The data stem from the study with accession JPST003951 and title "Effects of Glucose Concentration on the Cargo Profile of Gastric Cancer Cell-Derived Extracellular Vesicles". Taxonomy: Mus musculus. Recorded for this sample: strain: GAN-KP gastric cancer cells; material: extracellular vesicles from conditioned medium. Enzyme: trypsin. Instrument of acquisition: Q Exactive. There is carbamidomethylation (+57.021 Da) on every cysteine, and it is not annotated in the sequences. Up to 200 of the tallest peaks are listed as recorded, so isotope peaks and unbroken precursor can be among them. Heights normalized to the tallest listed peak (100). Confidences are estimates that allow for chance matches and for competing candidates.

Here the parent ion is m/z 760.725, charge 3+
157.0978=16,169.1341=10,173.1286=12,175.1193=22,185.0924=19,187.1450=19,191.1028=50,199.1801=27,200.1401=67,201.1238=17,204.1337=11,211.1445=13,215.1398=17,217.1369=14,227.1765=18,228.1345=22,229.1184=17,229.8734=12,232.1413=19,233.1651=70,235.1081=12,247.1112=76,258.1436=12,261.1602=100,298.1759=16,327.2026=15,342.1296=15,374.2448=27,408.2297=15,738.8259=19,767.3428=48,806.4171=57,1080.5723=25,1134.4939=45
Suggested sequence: FLFLLLGPSSANMDYHEIGR
Posterior probability: 0.90
PTMs: none
Chemical formula: C105H158N26O29S
Calculated monoisotopic mass: 2279.1409 Da
Cleavages seen: 7 of 19
From protein: Anion exchange protein 2 (Slc4a2, P13808)
Residues: 551-570
Order not shown by the fragments: F1-L2, P8-A11, N12-I18
Identified fragments: y1 at 175.1193; y2 at 232.1413; a2 at 233.1651; b2 at 261.1602; internal LFL at 374.2448; b3 at 408.2297; y13 2+ at 738.8259; y14 2+ at 767.3428; y9 at 1134.4939